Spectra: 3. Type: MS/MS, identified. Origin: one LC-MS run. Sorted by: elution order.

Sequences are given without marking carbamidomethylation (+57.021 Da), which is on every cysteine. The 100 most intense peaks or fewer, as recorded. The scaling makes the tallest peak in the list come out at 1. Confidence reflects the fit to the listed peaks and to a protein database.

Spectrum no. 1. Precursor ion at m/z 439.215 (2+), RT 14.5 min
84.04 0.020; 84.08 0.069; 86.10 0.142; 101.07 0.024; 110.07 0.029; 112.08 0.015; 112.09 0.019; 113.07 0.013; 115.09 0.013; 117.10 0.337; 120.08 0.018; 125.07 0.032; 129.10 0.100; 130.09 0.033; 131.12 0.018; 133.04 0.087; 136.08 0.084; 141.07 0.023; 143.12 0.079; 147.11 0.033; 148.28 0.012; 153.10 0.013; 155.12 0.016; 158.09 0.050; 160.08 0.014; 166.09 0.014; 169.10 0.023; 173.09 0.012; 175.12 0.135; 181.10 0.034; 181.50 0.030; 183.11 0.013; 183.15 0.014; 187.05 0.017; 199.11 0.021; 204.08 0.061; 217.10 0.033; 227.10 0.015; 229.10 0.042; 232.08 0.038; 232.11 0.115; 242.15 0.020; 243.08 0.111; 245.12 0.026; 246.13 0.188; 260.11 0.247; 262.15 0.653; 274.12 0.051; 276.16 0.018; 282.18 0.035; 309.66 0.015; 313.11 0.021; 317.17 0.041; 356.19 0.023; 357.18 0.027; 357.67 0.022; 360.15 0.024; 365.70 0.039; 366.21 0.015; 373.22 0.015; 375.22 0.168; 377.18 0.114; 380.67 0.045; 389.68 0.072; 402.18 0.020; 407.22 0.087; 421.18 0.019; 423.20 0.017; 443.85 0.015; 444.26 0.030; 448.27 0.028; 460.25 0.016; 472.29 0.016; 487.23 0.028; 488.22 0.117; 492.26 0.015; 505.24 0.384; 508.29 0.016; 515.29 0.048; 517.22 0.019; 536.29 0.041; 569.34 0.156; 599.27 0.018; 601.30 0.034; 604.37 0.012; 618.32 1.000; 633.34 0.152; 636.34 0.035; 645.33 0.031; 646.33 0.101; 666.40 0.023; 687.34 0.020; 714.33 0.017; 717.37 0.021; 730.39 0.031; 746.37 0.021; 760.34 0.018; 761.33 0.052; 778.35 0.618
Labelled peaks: y1+ = 175.12, y2+ = 262.15, y3+ = 377.18, y4+ = 505.24, y5+ = 618.32, y5++ = 309.66, y6+ = 778.35, y6++ = 389.68, b2+ = 260.11, y1-NH3+ = 158.09, y2-NH3+ = 245.12, y3-NH3+ = 360.15, y4-H2O+ = 487.23, y5-NH3+ = 601.30, y6-H2O+ = 760.34, y6-NH3+ = 761.33, y6-H2O++ = 380.67, a2+ = 232.11, internal LQ = 242.15, internal CL-CO = 246.13, internal CL = 274.12, internal LQD = 357.18, internal CLQ = 402.18, imm. Q-NH3 = 84.04, imm. L/I = 86.10, imm. Q = 101.07, imm. R-NH3 = 112.09, imm. C(cam) = 133.04
Putative IDs:
- VCLQDSR, probability 99%
Species: Toxoplasma gondii
Observed mass: 876.415 Da
Residues the ladder does not order: none

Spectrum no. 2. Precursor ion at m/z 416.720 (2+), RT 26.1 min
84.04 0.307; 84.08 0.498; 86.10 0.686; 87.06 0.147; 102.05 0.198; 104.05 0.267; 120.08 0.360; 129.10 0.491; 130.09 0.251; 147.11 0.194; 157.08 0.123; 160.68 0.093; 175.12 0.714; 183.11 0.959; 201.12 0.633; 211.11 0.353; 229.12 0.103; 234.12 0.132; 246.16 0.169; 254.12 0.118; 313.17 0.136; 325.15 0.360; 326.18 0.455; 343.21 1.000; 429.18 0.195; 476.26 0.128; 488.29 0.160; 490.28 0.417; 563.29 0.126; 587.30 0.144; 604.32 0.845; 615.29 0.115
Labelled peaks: y1+ = 175.12, y2+ = 246.16, y3+ = 343.21, y4+ = 490.28, y5+ = 604.32, y3-NH3+ = 326.18, y5-NH3+ = 587.30, b2-H2O+ = 211.11, b3-H2O+ = 325.15, a1+ = 102.05, a2+ = 201.12, imm. E-H2O = 84.04, imm. N = 87.06, imm. F = 120.08
Putative IDs:
- EVNFPAR, probability 99%
Species: Toxoplasma gondii
Observed mass: 831.425 Da
Residues the ladder does not order: E1-V2

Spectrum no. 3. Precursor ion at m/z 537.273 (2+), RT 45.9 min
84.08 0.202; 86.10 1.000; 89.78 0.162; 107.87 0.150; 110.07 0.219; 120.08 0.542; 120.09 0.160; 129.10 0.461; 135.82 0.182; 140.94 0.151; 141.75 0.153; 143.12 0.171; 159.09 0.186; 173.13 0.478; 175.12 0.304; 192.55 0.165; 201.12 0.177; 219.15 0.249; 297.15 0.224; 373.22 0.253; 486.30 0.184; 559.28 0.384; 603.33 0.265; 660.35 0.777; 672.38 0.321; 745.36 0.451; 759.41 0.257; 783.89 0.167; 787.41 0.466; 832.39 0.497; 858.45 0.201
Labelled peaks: y1+ = 175.12, y3+ = 373.22, y4+ = 486.30, y5+ = 672.38, y6+ = 787.41, y7+ = 858.45, imm. L/I = 86.10, imm. W = 159.09
Putative IDs:
- GGTADWITPR, probability 99%
Species: Toxoplasma gondii
Observed mass: 1072.531 Da
Residues the ladder does not order: G1-T3, T8-P9

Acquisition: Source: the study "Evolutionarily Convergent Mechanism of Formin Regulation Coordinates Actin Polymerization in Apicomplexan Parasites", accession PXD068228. Source organism: Toxoplasma gondii ME49. Sample conditions: strain: ME49; extract: in-gel tryptic digest. The proteins had been digested by trypsin. These spectra were measured on Orbitrap Eclipse.